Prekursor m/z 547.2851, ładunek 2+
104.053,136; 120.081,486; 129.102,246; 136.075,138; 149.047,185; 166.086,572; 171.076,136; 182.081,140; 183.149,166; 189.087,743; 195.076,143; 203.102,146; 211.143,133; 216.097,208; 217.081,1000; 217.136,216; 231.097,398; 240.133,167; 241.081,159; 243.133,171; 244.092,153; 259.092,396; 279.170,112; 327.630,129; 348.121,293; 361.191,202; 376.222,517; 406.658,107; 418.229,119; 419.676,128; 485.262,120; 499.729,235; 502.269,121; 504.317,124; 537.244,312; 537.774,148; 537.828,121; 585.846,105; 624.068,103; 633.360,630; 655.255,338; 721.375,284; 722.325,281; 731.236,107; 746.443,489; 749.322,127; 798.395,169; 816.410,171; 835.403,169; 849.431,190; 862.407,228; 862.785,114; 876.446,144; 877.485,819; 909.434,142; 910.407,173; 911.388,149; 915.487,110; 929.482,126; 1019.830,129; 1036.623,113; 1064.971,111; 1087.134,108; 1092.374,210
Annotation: 166.086 y1; 279.170 y2; 376.222 y3; 504.317 y4; 633.360 y5; 746.443 y6; 877.485 y7; 217.081 b2; 348.121 b3; 189.087 a2; 502.269 int(MIEK); 104.053 immonium M; 120.081 immonium F
Putative peptide: SEMIEKPLF (0.99)
PTMs: none; Mass error: +2.8 ppm; Share of listed intensity explained: 41%; Cleavages seen: 7 of 8; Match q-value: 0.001; From protein: Zinc finger protein 106 (ZNF106, Q9H2Y7); Neutral mass: 1092.556 Da

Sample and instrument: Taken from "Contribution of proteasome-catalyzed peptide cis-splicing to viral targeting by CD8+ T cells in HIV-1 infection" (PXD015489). The specimen is from Homo sapiens. Conditions of this sample: strain: C8166; material: T cell line cells; treatment: HIV-1 IIIB infection; extract: HLA class I-bound peptides (W6/32 immunoprecipitation). Sample preparation did not include digestion with a protease. The measurements were made on Orbitrap Fusion Lumos.